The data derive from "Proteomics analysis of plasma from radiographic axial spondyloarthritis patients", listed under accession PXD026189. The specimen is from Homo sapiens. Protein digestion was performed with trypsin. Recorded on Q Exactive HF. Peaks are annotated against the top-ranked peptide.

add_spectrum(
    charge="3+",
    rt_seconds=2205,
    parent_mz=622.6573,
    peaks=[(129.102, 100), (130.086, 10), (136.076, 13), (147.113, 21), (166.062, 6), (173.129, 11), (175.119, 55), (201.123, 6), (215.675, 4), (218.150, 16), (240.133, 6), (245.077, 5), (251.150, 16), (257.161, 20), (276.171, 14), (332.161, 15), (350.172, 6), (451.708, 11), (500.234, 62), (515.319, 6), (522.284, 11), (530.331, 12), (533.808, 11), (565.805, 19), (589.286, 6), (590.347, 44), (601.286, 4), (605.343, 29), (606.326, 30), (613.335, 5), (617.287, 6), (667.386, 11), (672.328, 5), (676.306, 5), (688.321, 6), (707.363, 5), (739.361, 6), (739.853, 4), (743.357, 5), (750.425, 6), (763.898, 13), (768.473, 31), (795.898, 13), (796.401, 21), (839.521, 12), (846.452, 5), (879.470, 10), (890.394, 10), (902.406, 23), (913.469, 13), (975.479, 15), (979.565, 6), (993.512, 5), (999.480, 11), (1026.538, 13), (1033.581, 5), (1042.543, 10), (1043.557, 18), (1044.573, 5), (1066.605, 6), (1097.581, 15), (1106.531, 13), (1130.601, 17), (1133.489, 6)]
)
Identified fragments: 175.12 is y1 +R, 530.33 is y4 +ELL, 667.39 is y5 +H, 1106.53 is y8 +YEM(ox), 739.36 is y11 2+ +DQK, 795.90 is y12 2+ +L, 276.17 is b2 +FK, 750.43 is y6-CH4SO, 796.40 is y6-H2O, 879.47 is y7-CH4SO, 707.36 is y11-CH4SO 2+, 763.90 is y12-CH4SO 2+, 136.08 is immonium Y
Interpretation: FKLDQKYEM(ox)HELLR 90%
Formula: C84H132N22O24S
Precursor error: -0.3 ppm
Intensity explained: 21%
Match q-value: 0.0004
Source protein: Protein Z-dependent protease inhibitor (SERPINA10, Q9UK55)
Protein positions: 340-353
Measured neutral mass: 1864.950 Da
Order not shown by the fragments: F1-K2, D4-K6, Y7-M9, E11-L13